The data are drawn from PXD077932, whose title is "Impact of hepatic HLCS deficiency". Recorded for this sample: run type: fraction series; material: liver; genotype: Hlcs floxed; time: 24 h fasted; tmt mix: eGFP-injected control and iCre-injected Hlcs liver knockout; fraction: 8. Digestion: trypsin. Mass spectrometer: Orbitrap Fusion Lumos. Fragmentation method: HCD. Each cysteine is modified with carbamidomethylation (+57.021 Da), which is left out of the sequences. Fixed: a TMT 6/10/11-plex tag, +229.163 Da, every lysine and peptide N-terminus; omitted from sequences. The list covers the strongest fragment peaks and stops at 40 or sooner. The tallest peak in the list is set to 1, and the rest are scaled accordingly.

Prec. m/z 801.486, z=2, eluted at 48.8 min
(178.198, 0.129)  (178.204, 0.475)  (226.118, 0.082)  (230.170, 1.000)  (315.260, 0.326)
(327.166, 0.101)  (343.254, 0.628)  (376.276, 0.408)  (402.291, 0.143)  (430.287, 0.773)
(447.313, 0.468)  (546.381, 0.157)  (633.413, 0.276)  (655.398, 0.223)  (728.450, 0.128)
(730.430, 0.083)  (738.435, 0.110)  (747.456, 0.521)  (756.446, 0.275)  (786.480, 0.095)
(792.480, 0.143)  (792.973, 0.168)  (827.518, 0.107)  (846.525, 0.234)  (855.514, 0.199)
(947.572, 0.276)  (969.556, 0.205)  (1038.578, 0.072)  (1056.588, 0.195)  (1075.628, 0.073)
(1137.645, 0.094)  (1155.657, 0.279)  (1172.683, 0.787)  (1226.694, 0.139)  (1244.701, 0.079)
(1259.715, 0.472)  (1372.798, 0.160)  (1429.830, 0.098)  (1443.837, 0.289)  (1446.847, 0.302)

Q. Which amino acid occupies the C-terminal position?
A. Lysine, symbol K.

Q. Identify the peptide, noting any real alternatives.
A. LSPQTVNSVAK, firm, 99%

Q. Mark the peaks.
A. int(PQ) (226.118), cleaved tag (230.170), a1 (315.260), int(PQT) (327.166), b1 (343.254), y1 (376.276), a2 (402.291), b2 (430.287), y2 (447.313), y3 (546.381), y4 (633.413), b4 (655.398), a5 (728.450), y5-NH3 (730.430), b5-H2O (738.435), y5 (747.456), b5 (756.446), parent-H2O 2+ (792.480), parent-NH3 2+ (792.973), a6 (827.518), y6 (846.525), b6 (855.514), y7 (947.572), b7 (969.556), b8-H2O (1038.578), b8 (1056.588), y8 (1075.628), b9-H2O (1137.645), b9 (1155.657), y9 (1172.683), b10 (1226.694), y10 (1259.715)

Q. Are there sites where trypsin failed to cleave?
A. No.

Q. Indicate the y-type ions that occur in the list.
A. y1, y2, y3, y4, y5, y6, y7, y8, y9 and y10.